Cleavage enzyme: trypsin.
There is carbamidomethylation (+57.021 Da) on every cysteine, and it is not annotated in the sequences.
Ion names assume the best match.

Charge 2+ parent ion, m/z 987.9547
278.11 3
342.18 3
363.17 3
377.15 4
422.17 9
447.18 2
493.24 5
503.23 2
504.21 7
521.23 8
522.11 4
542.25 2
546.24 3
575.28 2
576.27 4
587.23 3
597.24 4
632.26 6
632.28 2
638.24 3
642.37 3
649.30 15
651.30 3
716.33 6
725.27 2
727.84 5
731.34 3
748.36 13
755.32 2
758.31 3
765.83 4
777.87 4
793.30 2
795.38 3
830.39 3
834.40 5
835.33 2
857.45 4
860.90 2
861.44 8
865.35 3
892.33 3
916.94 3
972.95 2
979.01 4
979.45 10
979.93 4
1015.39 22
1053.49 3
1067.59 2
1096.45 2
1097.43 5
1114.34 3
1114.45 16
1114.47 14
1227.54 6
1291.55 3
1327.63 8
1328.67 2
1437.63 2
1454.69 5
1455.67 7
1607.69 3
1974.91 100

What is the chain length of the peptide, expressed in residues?
A total of 17 residues.

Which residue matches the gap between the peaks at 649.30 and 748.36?
The residue mass of valine (V) is 99.07, which matches the gap of 99.06.

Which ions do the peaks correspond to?
y4 = 542.25, y8 = 1015.39, y9 = 1114.47, y10 = 1227.54, y12 = 1454.69, y12²⁺ = 727.84, y14²⁺ = 834.40, b4 = 422.17, b5 = 521.23, b6 = 649.30, b7 = 748.36, b8 = 861.44, y9-H2O = 1096.45, y9-NH3 = 1097.43, y12-NH3 = 1437.63, b5-H2O = 503.23, b5-NH3 = 504.21, b6-NH3 = 632.26, b7-NH3 = 731.34, a5 = 493.24, precursor-NH3²⁺ = 979.45, precursor = 1974.91, internal-NVQ = 342.18

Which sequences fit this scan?
SGYNVQVIVDDNEHEEK
How sure: almost certain

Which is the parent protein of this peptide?
Uncharacterized protein LOC104226503 (LOC104226503, A0A1U7WDT7, Nicotiana sylvestris), residues 76 to 92 (not unique: other genes encoding it, 1).